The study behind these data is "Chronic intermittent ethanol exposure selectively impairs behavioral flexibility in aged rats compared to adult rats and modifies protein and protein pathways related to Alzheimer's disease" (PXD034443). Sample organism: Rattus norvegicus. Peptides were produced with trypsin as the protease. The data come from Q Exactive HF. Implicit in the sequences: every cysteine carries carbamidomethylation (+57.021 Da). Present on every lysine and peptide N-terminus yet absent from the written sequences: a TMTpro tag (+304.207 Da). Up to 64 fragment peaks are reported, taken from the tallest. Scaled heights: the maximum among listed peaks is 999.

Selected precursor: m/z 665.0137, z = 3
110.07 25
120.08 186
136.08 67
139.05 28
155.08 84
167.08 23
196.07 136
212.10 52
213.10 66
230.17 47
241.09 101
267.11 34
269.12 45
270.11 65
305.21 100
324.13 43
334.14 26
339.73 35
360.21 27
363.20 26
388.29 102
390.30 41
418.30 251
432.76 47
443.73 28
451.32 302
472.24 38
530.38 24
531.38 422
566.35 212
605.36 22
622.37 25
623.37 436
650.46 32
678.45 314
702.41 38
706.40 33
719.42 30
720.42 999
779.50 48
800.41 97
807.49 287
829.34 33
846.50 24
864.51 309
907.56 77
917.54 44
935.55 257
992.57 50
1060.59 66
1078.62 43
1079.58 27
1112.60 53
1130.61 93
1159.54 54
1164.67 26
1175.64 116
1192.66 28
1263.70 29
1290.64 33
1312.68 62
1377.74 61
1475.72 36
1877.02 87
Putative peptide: LLFEGAGS[Phospho]NPGDK
Estimated confidence: secure, 99%
Molecular formula: C73[13C]14H140N17[15N]4O29P
Monoisotopic mass: 1992.0215 Da
Precursor mass error: -1.1 ppm
Intensity explained: 73%
Observed mass: 1992.019 Da
Order not shown by the fragments: S8-N9
Ions assigned:
ion	m/z
F immonium	120.08
int. PG	155.08
int. NP	212.10
int. NPG	269.12
int. PGD	270.11
whole tag	305.21
int. FEG	334.14
a1+	390.30
b1+	418.30
y1+	451.32
b2+	531.38
y2+	566.35
y3-H2O+	605.36
y3+	623.37
a3+	650.46
b3+	678.45
y4-H2O+	702.41
y4+	720.42
a4+	779.50
b4+	807.49
b5-H2O+	846.50
b5+	864.51
a6+	907.56
b6-H2O+	917.54
b6+	935.55
b7+	992.57
b9-H3PO4+	1175.64